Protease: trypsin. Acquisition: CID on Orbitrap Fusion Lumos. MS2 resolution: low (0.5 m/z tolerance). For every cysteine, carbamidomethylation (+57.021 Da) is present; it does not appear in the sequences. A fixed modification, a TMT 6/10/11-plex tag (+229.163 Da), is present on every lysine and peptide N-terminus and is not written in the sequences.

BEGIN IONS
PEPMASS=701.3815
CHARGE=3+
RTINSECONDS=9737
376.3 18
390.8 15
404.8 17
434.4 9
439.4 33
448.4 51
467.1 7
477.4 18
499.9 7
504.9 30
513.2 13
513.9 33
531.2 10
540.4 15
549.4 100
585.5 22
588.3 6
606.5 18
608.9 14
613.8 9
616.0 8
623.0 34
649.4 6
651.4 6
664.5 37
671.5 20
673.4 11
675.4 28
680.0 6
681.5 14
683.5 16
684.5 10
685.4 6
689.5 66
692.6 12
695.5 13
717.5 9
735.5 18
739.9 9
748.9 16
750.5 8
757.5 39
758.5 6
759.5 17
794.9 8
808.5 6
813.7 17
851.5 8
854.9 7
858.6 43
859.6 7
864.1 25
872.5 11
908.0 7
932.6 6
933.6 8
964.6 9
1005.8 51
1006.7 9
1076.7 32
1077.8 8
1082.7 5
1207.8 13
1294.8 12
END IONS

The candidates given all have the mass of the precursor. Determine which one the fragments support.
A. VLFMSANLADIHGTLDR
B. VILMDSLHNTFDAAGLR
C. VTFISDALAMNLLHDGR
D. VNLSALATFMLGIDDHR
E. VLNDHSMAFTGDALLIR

Option E: VLNDHSMAFTGDALLIR. Tally of matched b and y ions: 2 for A, 5 for B, 3 for C, 1 for D and 20 for E.

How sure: near certain, 99%
Fragment matches: 404.8 = b5^2+; 448.4 = b6^2+; 513.9 = b7^2+; 540.4 = b8-H2O^2+; 549.4 = b8^2+; 585.5 = y5; 623.0 = b9^2+; 664.5 = b10-H2O^2+; 671.5 = b4; 673.4 = b10^2+; 683.5 = y6-NH3; 695.5 = parent-H2O^3+; 750.5 = b12-H2O^2+; 757.5 = y7; 758.5 = y7 isotope; 759.5 = b12^2+; 794.9 = b13^2+; 808.5 = b5; 851.5 = b14^2+; 858.6 = y8; 859.6 = y8 isotope; 908.0 = b15^2+; 964.6 = b16^2+; 1005.8 = y9; 1006.7 = y9 isotope; 1076.7 = y10; 1077.8 = y10 isotope; 1207.8 = y11; 1294.8 = y12